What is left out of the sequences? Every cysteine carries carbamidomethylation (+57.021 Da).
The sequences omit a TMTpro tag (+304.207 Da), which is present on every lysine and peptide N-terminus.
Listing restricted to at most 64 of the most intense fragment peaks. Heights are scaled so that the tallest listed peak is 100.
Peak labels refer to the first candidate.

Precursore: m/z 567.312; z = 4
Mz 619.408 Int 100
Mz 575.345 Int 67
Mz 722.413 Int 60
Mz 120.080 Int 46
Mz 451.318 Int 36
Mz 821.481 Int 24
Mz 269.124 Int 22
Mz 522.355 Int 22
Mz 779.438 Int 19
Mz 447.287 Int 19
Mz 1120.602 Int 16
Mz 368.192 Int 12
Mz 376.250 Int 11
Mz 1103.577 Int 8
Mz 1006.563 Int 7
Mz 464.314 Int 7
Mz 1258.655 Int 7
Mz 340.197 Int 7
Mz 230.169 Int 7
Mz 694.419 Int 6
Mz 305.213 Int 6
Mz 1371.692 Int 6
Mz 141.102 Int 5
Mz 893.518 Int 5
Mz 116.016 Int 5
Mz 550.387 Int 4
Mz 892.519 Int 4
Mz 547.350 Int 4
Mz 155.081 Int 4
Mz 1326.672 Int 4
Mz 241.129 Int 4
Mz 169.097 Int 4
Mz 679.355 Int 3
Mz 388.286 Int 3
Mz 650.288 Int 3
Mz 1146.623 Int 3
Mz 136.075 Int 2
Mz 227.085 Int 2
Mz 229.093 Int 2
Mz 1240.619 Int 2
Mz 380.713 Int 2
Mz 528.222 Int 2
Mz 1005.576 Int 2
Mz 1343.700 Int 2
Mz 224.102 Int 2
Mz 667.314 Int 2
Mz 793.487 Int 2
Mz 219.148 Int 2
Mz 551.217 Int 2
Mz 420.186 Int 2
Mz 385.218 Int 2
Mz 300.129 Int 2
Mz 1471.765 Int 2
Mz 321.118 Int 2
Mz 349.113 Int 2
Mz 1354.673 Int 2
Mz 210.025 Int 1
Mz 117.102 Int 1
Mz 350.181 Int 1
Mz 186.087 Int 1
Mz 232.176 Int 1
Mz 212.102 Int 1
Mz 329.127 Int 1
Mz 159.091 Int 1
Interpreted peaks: 451.318 (y1), 522.355 (y2), 619.408 (y3), 779.438 (y4), 1146.623 (y8), 376.250 (b1), 447.287 (b2), 575.345 (b3), 722.413 (b4), 821.481 (b5), 892.519 (b6), 1006.563 (b7), 1120.602 (b8), 1103.577 (b8-NH3), 1371.692 (b11-NH3), 547.350 (a3), 694.419 (a4), 793.487 (a5), 141.102 (internal PA-CO), 155.081 (internal PG), 169.097 (internal PA), 186.087 (internal AN), 212.102 (internal NP), 229.093 (internal NN), 269.124 (internal NPG), 300.129 (internal ANN), 329.127 (internal CPA), 368.192 (internal PGNV), 528.222 (internal PGNVC), 120.080 (Imm-F), 305.213 (intact tag), 893.518 (b6+i)
Assignment: AAQFVANNPGNVCPAK, very strong
Molecular formula: C87[13C]14H162N24[15N]4O28S
Calculated mass: 2265.2185 Da
Matched intensity: 85%
Bonds covered: 12 of 15
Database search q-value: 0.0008
Neutral mass: 2265.219 Da
Order not shown by the fragments: P9-V12

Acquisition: The proteins were cleaved with trypsin. Instrument = Orbitrap Exploris 480. Fragment m/z values are singly charged equivalents where a charge could be assigned, and as recorded otherwise.